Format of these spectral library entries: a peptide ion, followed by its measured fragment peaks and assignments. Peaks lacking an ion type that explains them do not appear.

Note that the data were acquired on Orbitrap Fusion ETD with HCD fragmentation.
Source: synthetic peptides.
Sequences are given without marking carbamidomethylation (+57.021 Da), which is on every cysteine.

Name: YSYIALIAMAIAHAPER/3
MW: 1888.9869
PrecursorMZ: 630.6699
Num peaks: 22
136.076 100 immonium Y
175.119 11 y1
185.128 13 internal IA
223.107 30 a2
251.102 15 b2
396.156 26 b3-H2O
401.213 8 y3
435.218 8 internal SYIA
472.247 7 y4
498.261 7 y9(2+)
533.777 25 y10(2+)
590.316 15 y11(2+)
609.303 12 y5
646.860 28 y12(2+)
680.347 34 y6
682.377 83 y13(2+)
738.921 15 y14(2+)
793.427 25 y7
820.447 8 y15(2+)
864.472 34 y8
995.509 34 y9
1066.550 52 y10
Probability: 99%

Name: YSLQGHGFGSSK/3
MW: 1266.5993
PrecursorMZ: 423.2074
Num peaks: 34
101.071 8 immonium Q
110.071 17 immonium H
120.081 18 immonium F
129.102 14 y1-H2O
130.086 9 y1-NH3
136.076 100 immonium Y
147.113 11 y1
173.128 25 internal SL-CO
183.112 2 internal SL-H2O
186.087 2 internal QG
195.088 4 internal GH
201.123 7 internal SL
216.134 2 y2-H2O
223.107 18 a2
233.092 2 b2-H2O
234.145 5 y2
242.149 4 internal LQ
251.102 6 b2
360.177 8 y7(2+)
378.199 6 y4
388.688 7 y8(2+)
443.711 15 y9-H2O(2+)
444.205 23 y9-NH3(2+)
452.717 13 y9(2+)
509.259 14 y10(2+)
543.769 5 y11-H2O(2+)
552.775 22 y11(2+)
564.278 2 y6-H2O
582.287 21 y6
719.345 9 y7
758.351 3 y8-H2O
776.368 29 y8
887.402 8 y9-NH3
904.428 7 y9
Probability: 99%

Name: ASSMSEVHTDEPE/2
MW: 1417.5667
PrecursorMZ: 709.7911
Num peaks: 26
102.054 1 immonium E
104.052 2 immonium M
110.071 6 immonium H
131.081 4 a2
148.060 2 y1
159.076 9 b2
191.084 4 internal SM-CO
219.078 2 internal SM
227.102 2 y2-H2O
228.098 18 b3-H2O
245.113 100 y2
246.109 4 b3
354.142 3 internal HTD
483.185 10 internal HTDE
727.291 4 y6
808.352 3 y7-H2O
826.349 4 y7
955.390 3 y8
1024.422 3 y9-H2O
1042.422 21 y9
1045.423 10 b10
1146.484 5 a11
1156.460 8 b11-H2O
1173.471 3 y10
1174.468 28 b11
1260.515 4 y11
Probability: 99%

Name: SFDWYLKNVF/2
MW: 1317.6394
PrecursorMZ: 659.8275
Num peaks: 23
120.081 64 immonium F
136.075 17 immonium Y
159.092 22 immonium W
166.086 38 y1
207.112 100 a2
214.119 6 internal NV
235.106 28 b2
274.119 13 internal DW-CO
302.113 11 internal DW
350.134 34 b3
455.299 5 internal LKNV
465.175 17 internal DWY
507.292 12 y4
508.215 6 a4
536.210 5 b4
620.372 7 y5
783.436 22 y6
812.366 7 b6
969.515 6 y7
1036.491 5 b8-H2O
1054.497 29 b8
1084.541 6 y8
1153.569 5 b9
Probability: 99%